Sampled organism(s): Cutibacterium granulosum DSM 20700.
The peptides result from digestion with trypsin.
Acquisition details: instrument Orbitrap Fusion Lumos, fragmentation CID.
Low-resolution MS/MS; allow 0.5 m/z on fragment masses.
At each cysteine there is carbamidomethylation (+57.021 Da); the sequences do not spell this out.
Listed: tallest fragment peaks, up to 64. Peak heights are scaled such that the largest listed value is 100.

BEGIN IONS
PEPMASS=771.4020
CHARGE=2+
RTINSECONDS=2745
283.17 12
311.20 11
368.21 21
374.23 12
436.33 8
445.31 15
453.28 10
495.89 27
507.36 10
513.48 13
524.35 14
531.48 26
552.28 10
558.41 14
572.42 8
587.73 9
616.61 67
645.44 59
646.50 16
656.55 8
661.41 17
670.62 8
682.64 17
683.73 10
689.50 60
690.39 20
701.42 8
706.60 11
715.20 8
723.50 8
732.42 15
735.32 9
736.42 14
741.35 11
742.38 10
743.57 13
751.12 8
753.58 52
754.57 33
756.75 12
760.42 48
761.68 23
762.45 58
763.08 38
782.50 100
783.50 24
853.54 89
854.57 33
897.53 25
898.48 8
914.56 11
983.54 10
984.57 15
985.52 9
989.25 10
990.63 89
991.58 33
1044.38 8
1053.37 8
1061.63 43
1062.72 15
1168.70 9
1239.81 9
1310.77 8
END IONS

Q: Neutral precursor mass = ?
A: From (m/z − 1.00728) × 2 we get 1540.789 Da.

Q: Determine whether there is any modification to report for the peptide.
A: The answer is no.

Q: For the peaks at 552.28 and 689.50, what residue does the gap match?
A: Gap 137.22: histidine (H), residue mass 137.06.

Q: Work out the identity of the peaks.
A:
- 374.23: y4
- 445.31: y5
- 558.41: y6
- 645.44: y7
- 782.50: y8
- 853.54: y9
- 990.63: y10
- 495.89: y10++
- 1061.63: y11
- 531.48: y11++
- 616.61: y13++
- 311.20: b2
- 368.21: b3
- 552.28: b5
- 689.50: b6
- 760.42: b7
- 897.53: b8
- 984.57: b9
- 1168.70: b11
- 1239.81: b12
- 1310.77: b13
- 283.17: a2
- 453.28: a4
- 524.35: a5
- 661.41: a6
- 732.42: a7
- 762.45: parent-H2O++
- 646.50: y7 isotope
- 690.39: b6 isotope
- 783.50: y8 isotope
- 854.57: y9 isotope
- 898.48: b8 isotope
- 985.52: b9 isotope
- 991.58: y10 isotope
- 1062.72: y11 isotope

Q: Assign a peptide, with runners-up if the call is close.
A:
  YFGLAHAHSLAAAGR, probability 99%

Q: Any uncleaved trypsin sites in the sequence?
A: None were missed.

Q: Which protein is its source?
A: N-acetyltransferase domain-containing protein (H641_08110, U1GB94), residues 393 to 407; number of other genes with the same peptide: 1.

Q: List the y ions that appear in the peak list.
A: y4, y5, y6, y7, y8, y9, y10, y11 and y13.